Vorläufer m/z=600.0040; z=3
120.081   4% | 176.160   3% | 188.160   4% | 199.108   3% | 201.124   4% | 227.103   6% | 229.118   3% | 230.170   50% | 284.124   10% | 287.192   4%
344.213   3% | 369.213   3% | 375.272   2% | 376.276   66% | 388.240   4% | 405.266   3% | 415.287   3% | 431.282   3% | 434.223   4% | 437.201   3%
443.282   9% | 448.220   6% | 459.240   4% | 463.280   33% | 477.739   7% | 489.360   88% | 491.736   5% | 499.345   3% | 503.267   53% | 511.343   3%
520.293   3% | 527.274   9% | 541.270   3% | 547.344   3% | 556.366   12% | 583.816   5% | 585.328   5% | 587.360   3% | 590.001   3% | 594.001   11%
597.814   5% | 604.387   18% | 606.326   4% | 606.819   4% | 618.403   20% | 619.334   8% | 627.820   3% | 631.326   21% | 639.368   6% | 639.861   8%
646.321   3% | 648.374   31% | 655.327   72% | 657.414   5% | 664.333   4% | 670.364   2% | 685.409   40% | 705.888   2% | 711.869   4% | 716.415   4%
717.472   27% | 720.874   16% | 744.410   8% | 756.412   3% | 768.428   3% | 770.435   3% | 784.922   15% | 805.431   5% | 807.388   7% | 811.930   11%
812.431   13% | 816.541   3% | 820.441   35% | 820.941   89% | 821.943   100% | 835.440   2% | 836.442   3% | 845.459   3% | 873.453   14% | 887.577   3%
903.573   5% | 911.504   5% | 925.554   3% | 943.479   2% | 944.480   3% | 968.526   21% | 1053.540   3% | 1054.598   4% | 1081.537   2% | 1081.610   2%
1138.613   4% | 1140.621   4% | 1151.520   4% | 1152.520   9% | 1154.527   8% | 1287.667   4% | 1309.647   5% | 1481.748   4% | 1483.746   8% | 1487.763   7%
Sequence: [TMT6plex]-TGDYASLSGIDLK[TMT6plex] 95%
Modified residues: a TMT 6/10/11-plex tag on the N-terminus and a TMT 6/10/11-plex tag on K13
Formula: C74[13C]8H134N16[15N]2O26
Theoretical neutral mass: 1796.9926 Da
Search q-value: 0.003
Protein: RNA-binding protein NOB1 (Dmel\CG2972, Q9W2Y4)
Protein's organism: Drosophila melanogaster
Ion assignments:
230.170: intact tag
376.276: y1
388.240: b2
489.360: y2
503.267: b3
587.360: y3-NH3
594.001: prec-H2O^3
604.387: y3
639.368: y10-H2O^2
639.861: y10-NH3^2
648.374: y10^2
705.888: y11^2
717.472: y4
1053.540: a9
1081.537: b9
1309.647: b11
Probably mixed in: [TMT6plex]-GGVLEPEGIVEIK[TMT6plex], charge 3, m/z 600.03; its peaks: b2 344.213, b3 443.282, b4 556.366, y3 618.403, b5 685.409, y6 887.577, b7 911.504, b8 968.526, b9 1081.610

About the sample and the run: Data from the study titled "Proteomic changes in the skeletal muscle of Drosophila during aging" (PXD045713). Sample species: Drosophila melanogaster. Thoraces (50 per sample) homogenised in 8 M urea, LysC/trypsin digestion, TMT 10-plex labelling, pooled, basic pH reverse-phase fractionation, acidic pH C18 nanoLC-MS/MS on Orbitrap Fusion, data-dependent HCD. Sample details: run type: fraction series; strain: w1118; material: thorax (skeletal muscle), male; mixed conditions: age 1 week and 8 weeks; fraction: 13. Enzyme used for proteolysis: trypsin. Measured on Orbitrap Fusion (HCD).